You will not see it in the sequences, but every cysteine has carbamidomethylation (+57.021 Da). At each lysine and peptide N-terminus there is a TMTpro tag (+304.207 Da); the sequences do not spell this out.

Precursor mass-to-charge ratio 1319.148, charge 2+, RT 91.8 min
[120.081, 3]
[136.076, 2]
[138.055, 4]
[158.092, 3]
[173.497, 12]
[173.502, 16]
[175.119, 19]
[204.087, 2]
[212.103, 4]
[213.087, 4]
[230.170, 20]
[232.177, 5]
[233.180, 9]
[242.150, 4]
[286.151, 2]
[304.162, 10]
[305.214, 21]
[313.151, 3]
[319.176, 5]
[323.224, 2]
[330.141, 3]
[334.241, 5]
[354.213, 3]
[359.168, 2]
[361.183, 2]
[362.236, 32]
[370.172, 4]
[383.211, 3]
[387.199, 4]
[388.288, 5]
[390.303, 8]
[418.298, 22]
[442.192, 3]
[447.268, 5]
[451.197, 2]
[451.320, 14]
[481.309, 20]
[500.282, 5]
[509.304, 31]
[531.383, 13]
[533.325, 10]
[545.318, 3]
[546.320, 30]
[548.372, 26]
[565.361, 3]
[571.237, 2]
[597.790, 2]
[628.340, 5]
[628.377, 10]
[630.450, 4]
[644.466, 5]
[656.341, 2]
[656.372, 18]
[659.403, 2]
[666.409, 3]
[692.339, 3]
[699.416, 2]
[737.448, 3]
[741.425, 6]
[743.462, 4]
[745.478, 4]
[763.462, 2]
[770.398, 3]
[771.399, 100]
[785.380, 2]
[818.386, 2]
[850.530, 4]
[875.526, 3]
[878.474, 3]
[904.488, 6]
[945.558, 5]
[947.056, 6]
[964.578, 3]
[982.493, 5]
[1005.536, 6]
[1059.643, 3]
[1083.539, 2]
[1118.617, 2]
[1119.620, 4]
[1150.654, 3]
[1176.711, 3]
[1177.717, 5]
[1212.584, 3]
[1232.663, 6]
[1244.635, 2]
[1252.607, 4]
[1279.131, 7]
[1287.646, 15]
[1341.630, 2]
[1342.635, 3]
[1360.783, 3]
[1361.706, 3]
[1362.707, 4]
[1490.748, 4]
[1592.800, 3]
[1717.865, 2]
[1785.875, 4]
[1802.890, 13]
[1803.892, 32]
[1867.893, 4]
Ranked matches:
- GFFDPNTEENLTYLQLM[+15.9949]ER - 99%
Mods: oxidation on M17 | Formula: C111[13C]7H178N26[15N]2O38S | Calculated mass: 2636.2753 Da | Matched intensity: 48% | Backbone bonds with an ion: 12 of 18 | Source protein: Plectin (Plec, P30427) | Organism: Rattus norvegicus | Measured neutral mass: 2636.281 Da | Order not shown by the fragments: P5-N6, N10-L14, Q15-L16
Identified fragments:
120.08: immonium F
136.08: immonium Y
158.09: y1-NH3+
175.12: y1+
286.15: y2-H2O+
304.16: y2+
305.21: tag ion
313.15: int(PNT)
334.24: a1+
362.24: b1+
387.20: y3-CH4SO+
442.19: int(PNTE)
451.20: y3+
481.31: a2+
500.28: y4-CH4SO+
509.30: b2+
571.24: int(PNTEE)
628.34: y5-CH4SO+
628.38: a3+
656.37: b3+
692.34: y5+
741.43: y6-CH4SO+
771.40: b4+
904.49: y7-CH4SO+
982.49: b6+
1005.54: y8-CH4SO+
1083.54: b7+
1118.62: y9-CH4SO+
1212.58: b8+
1232.66: y10-CH4SO+
1341.63: b9+
1342.64: b9+ iso1
1361.71: y11-CH4SO+
1362.71: y11-CH4SO+ iso1
1490.75: y12-CH4SO+
1802.89: y15-CH4SO+

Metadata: Sample organism: Rattus norvegicus. The sample: material: whole brain. Proteins were cut into peptides with trypsin. MS/MS on Orbitrap Fusion, fragmentation by HCD.